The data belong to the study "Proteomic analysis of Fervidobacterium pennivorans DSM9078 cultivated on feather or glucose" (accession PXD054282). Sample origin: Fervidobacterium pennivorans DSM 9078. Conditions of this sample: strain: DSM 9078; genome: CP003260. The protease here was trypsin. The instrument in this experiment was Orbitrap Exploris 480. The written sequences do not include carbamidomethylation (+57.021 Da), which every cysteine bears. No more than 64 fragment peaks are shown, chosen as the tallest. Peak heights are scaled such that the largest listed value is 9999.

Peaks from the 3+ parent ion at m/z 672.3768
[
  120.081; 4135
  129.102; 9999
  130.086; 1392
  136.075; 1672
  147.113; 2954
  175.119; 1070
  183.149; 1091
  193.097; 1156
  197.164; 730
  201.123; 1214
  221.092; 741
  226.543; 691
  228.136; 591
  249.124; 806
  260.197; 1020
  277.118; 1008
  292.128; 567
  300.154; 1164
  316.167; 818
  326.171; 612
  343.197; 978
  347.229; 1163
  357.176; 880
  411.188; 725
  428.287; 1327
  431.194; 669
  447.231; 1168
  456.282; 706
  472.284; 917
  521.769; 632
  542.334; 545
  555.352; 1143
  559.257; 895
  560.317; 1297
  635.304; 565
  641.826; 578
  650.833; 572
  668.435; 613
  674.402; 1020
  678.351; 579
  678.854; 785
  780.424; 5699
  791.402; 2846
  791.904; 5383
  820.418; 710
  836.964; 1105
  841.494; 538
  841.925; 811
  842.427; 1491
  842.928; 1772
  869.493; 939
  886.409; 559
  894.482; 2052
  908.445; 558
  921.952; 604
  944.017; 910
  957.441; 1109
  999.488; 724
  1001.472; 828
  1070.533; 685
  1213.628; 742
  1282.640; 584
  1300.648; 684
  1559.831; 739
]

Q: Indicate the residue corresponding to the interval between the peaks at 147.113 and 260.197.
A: A residue mass of 113.084, that of leucine or isoleucine (L/I), matches the observed gap of 113.084.

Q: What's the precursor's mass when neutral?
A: 2014.109 Da, found by subtracting 1.00728 from the m/z and multiplying the difference by 3.

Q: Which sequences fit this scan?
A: KVDIPSYQ[Deamidated]VRPGDVISIK (good)

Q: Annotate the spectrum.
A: 129.102 (y1-H2O), 130.086 (y1-NH3), 136.075 (Imm-Y), 147.113 (y1), 260.197 (y2), 326.171 (b3-NH3), 343.197 (b3), 347.229 (y3), 428.287 (a4), 456.282 (b4), 542.334 (y10++), 674.402 (y6), 780.424 (y14++), 836.964 (y15++), 894.482 (y16++), 944.017 (y17++), 1559.831 (y14)

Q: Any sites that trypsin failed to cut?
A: Yes, 1: after K1.

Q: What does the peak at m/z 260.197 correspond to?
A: The m/z 260.197 peak is y2, meaning the last 2 residues (IK), charge 1+.

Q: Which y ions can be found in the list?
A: y1, y2, y3, y6, y10, y14, y15, y16 and y17.